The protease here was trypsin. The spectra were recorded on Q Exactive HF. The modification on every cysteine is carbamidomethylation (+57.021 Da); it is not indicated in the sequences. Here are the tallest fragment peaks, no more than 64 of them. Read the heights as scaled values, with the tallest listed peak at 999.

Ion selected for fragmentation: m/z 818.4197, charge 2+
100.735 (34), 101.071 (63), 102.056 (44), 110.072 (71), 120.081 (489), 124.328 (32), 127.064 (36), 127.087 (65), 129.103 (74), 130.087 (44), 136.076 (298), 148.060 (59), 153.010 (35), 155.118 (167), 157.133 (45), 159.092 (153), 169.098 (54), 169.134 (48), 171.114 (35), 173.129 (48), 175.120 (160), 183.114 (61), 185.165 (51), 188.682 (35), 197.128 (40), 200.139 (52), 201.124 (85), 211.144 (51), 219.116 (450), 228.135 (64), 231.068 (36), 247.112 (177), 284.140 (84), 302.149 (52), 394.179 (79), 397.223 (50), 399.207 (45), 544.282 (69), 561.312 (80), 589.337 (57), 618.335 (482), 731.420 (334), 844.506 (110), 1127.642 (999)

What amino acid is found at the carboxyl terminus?
Arginine (R)

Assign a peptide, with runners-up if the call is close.
M(ox)VFDPWLIGPAFAR
Estimated probability: 0.99

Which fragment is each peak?
175.120  y1
561.312  y5
618.335  y6
731.420  y7
844.506  y8
1127.642  y10
247.112  b2
394.179  b3
544.282  y5-NH3
183.114  b2-CH4SO
219.116  a2
169.098  int(PA)
171.114  int(IG)
284.140  int(PW)
397.223  int(PWL)
120.081  imm. F
159.092  imm. W

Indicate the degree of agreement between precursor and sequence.
The error is -1.9 ppm, given a calculated m/z of 818.4212.

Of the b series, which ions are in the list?
b2 and b3.